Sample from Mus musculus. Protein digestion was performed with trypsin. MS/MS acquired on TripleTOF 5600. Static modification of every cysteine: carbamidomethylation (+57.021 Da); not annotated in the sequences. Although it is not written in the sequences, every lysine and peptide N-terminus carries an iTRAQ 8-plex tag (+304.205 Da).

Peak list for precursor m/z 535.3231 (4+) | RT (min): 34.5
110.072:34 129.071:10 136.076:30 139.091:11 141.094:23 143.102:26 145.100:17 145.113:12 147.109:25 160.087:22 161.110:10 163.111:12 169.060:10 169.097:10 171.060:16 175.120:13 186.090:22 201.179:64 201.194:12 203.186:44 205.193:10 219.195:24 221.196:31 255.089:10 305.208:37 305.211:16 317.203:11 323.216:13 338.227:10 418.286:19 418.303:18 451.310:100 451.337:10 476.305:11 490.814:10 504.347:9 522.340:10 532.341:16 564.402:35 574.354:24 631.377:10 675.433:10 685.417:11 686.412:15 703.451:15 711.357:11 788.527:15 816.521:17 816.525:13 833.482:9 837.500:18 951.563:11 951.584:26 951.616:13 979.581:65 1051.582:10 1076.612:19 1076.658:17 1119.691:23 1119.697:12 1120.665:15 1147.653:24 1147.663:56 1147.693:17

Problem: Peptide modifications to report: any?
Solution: No, nothing to report.

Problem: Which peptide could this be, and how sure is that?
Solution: LRELYPALEGQLK (0.99)

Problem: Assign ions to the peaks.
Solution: 451.310 = y1 | 979.581 = b5 | 1147.663 = b7 | 564.402 = y2 | 136.076 = imm. Y | 574.354 = b7 2+ | 1119.691 = a7 | 418.303 = b1 | 1076.658 = b6 | 305.211 = cleaved tag | 686.412 = b3-NH3 | 703.451 = b3 | 788.527 = a4 | 816.525 = b4 | 685.417 = b3-H2O | 675.433 = a3 | 338.227 = y3-NH3 2+

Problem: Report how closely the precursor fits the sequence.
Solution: m/z calculated: 535.3253. Resulting error: -4.1 ppm.

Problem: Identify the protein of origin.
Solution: UDP-glucose:glycoprotein glucosyltransferase 1 (Uggt1, Q6P5E4), residues 290 to 302.